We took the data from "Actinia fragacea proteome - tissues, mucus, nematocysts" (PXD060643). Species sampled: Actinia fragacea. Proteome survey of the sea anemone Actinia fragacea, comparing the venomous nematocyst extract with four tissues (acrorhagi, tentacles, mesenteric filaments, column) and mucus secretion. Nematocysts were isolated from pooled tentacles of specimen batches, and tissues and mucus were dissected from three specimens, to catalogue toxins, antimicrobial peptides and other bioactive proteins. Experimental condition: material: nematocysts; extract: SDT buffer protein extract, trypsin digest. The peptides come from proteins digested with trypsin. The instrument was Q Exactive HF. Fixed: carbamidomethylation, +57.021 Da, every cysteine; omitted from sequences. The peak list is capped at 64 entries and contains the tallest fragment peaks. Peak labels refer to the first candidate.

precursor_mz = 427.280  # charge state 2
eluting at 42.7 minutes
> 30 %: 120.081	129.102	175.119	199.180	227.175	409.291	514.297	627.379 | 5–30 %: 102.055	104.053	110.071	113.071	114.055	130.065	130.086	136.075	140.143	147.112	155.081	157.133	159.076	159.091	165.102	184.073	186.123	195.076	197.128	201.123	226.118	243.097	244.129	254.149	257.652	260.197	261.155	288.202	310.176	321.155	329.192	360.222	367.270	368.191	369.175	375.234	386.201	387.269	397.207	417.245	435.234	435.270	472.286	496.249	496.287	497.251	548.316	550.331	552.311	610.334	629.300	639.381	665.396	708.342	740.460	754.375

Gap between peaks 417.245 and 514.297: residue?
Measured gap 97.052 versus residue mass 97.053: a match to proline (P).

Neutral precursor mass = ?
That works out to 852.545 Da: (m/z − 1.00728) × 2.

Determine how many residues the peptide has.
Residues: 8.

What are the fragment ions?
y1 = 147.112, y2 = 261.155, y3 = 360.222, y4 = 417.245, y5 = 514.297, y5²⁺ = 257.652, y6 = 627.379, y7 = 740.460, b2 = 227.175, y1-H2O = 129.102, y1-NH3 = 130.086, y2-NH3 = 244.129, a2 = 199.180, internal PGV = 254.149, internal PGVN = 368.191

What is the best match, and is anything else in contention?
1. LLLPGVNK [very strong, 99%]